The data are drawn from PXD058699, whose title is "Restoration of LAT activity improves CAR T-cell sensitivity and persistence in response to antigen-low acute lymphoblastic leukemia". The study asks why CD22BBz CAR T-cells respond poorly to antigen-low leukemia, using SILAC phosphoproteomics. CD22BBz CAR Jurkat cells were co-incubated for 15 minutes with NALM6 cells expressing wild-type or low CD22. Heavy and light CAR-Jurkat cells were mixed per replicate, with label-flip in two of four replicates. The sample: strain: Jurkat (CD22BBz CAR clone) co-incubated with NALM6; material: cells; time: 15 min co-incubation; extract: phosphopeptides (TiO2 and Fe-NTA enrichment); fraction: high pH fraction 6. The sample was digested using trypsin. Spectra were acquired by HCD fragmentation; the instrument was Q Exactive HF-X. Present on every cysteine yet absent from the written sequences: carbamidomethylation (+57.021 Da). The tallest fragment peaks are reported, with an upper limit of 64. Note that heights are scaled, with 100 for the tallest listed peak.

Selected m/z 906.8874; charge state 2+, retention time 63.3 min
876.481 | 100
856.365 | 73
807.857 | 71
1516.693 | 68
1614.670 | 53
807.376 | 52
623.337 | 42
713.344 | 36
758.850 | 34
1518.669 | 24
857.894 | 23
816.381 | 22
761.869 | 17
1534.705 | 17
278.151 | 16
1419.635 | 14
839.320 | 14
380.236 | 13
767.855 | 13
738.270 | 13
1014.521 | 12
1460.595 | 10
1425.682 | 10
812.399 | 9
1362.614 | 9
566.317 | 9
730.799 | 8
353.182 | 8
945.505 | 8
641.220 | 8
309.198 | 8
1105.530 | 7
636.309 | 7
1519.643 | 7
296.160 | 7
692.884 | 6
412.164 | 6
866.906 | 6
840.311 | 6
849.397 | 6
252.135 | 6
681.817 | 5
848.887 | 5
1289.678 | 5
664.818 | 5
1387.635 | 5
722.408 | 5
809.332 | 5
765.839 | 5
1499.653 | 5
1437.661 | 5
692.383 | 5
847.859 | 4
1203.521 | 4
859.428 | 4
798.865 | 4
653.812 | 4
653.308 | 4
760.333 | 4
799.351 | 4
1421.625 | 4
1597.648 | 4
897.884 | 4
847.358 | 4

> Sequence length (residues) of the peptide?
A total of 16 residues.

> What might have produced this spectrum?
TPPGPCCS[+79.9663]PGVGWAQR[+6.0201], confident

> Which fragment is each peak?
252.135 = int(PPG); 278.151 = b(3)-H2O+; 296.160 = b(3)+; 309.198 = y(2)+; 353.182 = b(4)+; 380.236 = y(3)+; 412.164 = int(PGPC); 566.317 = y(4)+; 623.337 = y(5)+; 681.817 = y(12)-H3PO4++; 722.408 = y(6)+; 730.799 = y(12)++; 758.850 = y(14)-H3PO4++; 807.376 = y(15)-H3PO4++; 839.320 = b(8)-H3PO4+; 847.358 = y(15)-H2O++; 847.859 = y(15)-H2O++ isotope; 856.365 = y(15)++; 857.894 = parent-H3PO4++; 876.481 = y(8)+; 897.884 = parent-H2O++; 945.505 = y(9)-H3PO4+; 1105.530 = y(10)-H3PO4+; 1203.521 = y(10)+; 1362.614 = y(12)-H3PO4+; 1419.635 = y(13)-H3PO4+; 1460.595 = y(12)+; 1516.693 = y(14)-H3PO4+; 1597.648 = y(14)-NH3+; 1614.670 = y(14)+

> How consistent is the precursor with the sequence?
Calculation gives m/z 906.8863, hence an error of +1.2 ppm.

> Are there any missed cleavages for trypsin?
The peptide contains none.

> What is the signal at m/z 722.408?
Identity of m/z 722.408: y(6)+ - the last 6 residues (VGWAQR), charge 1+.

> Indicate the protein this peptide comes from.
Cytoplasmic tRNA 2-thiolation protein 2 (CTU2, Q2VPK5), residues 428 to 443.